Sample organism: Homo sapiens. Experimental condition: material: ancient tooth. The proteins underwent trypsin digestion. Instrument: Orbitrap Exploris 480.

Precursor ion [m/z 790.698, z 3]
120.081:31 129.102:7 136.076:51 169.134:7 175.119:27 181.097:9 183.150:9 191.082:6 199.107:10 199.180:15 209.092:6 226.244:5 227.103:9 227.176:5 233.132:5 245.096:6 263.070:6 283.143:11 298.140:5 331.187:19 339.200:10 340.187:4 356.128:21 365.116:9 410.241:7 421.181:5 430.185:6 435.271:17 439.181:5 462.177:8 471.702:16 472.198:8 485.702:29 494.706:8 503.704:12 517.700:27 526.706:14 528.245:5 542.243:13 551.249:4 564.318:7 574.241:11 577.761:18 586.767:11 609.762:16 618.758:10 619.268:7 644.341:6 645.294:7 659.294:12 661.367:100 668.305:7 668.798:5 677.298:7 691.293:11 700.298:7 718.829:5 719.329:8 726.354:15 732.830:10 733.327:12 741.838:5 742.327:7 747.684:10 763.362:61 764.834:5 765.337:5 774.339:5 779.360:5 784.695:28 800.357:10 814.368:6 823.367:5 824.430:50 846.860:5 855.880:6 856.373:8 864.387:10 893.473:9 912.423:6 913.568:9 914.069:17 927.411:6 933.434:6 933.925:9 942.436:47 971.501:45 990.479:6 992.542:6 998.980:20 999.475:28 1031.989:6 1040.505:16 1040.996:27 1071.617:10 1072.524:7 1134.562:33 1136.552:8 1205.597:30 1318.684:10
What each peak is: 120.081 -> F immonium | 136.076 -> Y immonium | 175.119 -> y1 | 199.107 -> a2 | 209.092 -> b2-H2O | 227.103 -> b2 | 245.096 -> internal-PM(ox) | 331.187 -> y5 2+ | 340.187 -> internal-PEL | 356.128 -> b3-H2O | 435.271 -> y3 | 564.318 -> y4 | 644.341 -> y5-NH3 | 661.367 -> y5 | 747.684 -> y18 3+ | 784.695 -> precursor-H2O 3+ | 824.430 -> y6 | 855.880 -> y13-NH3 2+ | 864.387 -> y13 2+ | 933.434 -> y15-H2O 2+ | 933.925 -> y15-NH3 2+ | 942.436 -> y15 2+ | 971.501 -> y7 | 998.980 -> y16 2+ | 999.475 -> y16 2+ isotope | 1134.562 -> y8 | 1205.597 -> y9 | 1318.684 -> y10
Possible identities: {"EPM(ox)IGVNQELAYFYPELFR with a calcium ion in place of two protons (+37.947 Da) (unlocalised)": "85%", "anything else": "15%"}
From protein: Alpha-S1-casein (CSN1S1, P02662); Residues: 148-166; Taxon: Bos taurus; Precursor neutral mass: 2369.072 Da